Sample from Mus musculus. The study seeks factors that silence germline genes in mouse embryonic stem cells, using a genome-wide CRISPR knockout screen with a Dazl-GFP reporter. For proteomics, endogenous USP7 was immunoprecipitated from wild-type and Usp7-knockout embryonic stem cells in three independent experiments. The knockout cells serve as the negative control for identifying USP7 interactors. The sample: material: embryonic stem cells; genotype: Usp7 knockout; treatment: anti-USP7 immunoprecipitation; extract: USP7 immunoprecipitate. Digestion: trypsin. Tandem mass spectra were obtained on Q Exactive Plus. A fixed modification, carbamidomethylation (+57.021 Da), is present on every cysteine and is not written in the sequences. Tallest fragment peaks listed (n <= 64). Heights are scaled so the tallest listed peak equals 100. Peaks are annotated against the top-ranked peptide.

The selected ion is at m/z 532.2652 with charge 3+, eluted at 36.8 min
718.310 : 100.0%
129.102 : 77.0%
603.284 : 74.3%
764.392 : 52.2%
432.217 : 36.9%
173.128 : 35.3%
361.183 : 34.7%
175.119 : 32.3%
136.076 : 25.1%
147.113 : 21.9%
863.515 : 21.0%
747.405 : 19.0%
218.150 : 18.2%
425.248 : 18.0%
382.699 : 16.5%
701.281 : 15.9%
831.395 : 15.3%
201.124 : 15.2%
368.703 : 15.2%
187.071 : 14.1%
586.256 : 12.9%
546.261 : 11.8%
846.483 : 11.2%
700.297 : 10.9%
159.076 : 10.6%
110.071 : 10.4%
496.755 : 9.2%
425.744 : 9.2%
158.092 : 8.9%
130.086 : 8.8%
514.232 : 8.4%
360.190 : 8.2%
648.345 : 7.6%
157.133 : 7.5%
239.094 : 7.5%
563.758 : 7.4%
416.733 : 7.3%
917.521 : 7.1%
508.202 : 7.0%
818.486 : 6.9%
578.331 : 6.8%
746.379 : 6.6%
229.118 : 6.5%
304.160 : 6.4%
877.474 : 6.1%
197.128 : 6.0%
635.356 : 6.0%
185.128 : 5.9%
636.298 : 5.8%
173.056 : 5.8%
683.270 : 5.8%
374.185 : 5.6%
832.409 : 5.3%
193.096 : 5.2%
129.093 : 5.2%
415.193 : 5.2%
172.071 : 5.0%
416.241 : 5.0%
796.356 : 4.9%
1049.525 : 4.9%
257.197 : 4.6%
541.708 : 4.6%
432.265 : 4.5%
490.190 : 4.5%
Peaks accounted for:
175.119	y1+
304.160	y2+
361.183	y3+
432.217	y4+
546.261	y5+
603.284	y6+
718.310	y7+
831.395	y8+
257.197	b2+
129.102	b2++
578.331	b5+
635.356	b6+
764.392	b7+
382.699	b7++
877.474	b8+
496.755	b9++
1049.525	b10+
158.092	y1-NH3+
415.193	y4-NH3+
586.256	y6-NH3+
700.297	y7-H2O+
701.281	y7-NH3+
746.379	b7-H2O+
374.185	b7-NH3++
159.076	int. TG
172.071	int. GN
173.056	int. N(+0.98)G
187.071	int. GE
201.124	int. IN(+0.98)-CO
229.118	int. IN(+0.98)
136.076	imm. Y
Interpretation: KKTGYGEIN(+0.98)GNAGER 0.99
Modifications: deamidation on N9 | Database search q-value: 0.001 | Protein's organism: Mus musculus | Order taken from the database: T3-Y5